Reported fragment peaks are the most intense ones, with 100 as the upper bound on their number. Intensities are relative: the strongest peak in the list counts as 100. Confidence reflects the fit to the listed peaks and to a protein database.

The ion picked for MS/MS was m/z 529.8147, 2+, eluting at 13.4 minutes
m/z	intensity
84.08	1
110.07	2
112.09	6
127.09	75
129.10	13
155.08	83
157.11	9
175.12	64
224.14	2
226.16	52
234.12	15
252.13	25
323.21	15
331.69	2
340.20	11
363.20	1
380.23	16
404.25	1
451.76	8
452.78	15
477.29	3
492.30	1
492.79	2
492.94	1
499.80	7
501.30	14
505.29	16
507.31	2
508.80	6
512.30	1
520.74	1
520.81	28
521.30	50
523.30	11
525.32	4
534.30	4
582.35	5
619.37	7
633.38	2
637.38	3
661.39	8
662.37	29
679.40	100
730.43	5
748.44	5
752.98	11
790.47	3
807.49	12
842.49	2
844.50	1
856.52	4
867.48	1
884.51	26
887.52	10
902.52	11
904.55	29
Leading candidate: GPPKPGPPRR
Reliability: confident, 99%
PTMs: none | Share of listed intensity explained: 87% | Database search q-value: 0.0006 | Order not shown by the fragments: P7-R9
Fragment annotation:
| m/z | ion |
|---|---|
| 679.40 | y6 |
| 155.08 | b2 |
| 127.09 | a2 |
| 175.12 | y1 |
| 226.16 | PK internal |
| 521.30 | p-NH3^2 |
| 904.55 | y8 |
| 662.37 | y6-NH3 |
| 520.81 | p-H2O^2 |
| 884.51 | b9 |
| 252.13 | b3 |
| 380.23 | b4 |
| 505.29 | PGPPR internal |
| 323.21 | PPK internal |
| 234.12 | b3-H2O |
| 452.78 | y8^2 |
| 501.30 | y9^2 |
| 807.49 | y7 |
| 340.20 | y6^2 |
| 887.52 | y8-NH3 |
| 157.11 | y1-H2O |
| 112.09 | Imm-R-NH3 |
| 582.35 | y5 |
| 525.32 | y4 |
| 856.52 | a9 |
| 534.30 | b6 |
| 790.47 | y7-NH3 |
| 477.29 | b5 |
| 224.14 | a3 |
| 492.79 | y9-NH3^2 |
| 331.69 | y6-NH3^2 |
| 867.48 | b9-NH3 |
| 363.20 | b4-NH3 |
| 404.25 | y7^2 |
| 84.08 | Imm-K-NH3 |

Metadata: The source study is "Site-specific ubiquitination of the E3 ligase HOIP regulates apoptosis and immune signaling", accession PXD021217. Derived from Homo sapiens. The sample: strain: HEK293T; material: cells; extract: GST-linear TUBE pulldown, in-gel tryptic digest. Protease for the digest: trypsin. Instrument = Q Exactive; fragmentation = HCD.